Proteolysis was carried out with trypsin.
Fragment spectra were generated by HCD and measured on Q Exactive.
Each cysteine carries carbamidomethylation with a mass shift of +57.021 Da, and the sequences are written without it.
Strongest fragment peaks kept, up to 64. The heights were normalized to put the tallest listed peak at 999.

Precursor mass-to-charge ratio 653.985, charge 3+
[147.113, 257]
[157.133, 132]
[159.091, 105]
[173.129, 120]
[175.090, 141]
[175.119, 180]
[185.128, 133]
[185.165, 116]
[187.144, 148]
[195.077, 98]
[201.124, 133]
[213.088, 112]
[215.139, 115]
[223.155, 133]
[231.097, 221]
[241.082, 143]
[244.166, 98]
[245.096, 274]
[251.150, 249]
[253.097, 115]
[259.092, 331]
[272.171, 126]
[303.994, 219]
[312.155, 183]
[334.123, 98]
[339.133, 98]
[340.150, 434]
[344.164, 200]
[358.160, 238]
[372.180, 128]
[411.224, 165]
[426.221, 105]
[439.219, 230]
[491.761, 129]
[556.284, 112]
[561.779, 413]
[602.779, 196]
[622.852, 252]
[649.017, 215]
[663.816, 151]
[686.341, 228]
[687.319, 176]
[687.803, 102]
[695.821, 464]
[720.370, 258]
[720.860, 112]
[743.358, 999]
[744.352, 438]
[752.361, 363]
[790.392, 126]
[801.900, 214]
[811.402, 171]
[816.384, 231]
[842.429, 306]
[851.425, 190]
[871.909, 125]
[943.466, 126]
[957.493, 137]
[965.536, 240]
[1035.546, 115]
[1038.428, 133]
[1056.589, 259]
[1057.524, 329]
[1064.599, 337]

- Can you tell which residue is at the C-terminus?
  It is arginine (R).

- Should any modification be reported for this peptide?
  Yes. On the peptide: oxidation on M7.

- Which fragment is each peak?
  175.119: y1 | 426.221: y3 | 686.341: y5 | 743.358: y6 | 372.180: y6++ | 842.429: y7 | 943.466: y8 | 1057.524: y9 | 602.779: y10++ | 695.821: y11++ | 752.361: y12++ | 801.900: y13++ | 851.425: y14++ | 259.092: b2 | 358.160: b3 | 663.816: y11-CH4SO++ | 687.319: y11-NH3++ | 241.082: b2-H2O | 340.150: b3-H2O | 439.219: b4-H2O | 231.097: a2 | 173.129: int. TV-CO | 201.124: int. TV | 334.123: int. WM[+15.9949] | 159.091: immonium W

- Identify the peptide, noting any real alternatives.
  EEVVLWM[+15.9949]NTVGPYHNR
How sure: 99%
Not ruled out: none found

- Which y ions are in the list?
  y1, y3, y5, y6, y7, y8, y9, y10, y11, y12, y13 and y14.

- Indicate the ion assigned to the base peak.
  The peak at m/z 743.358 is assigned to y6, which represents the last 6 residues (GPYHNR), charge 1+.

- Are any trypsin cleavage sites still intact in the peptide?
  Missed cleavages: none.

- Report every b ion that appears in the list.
  b2 and b3.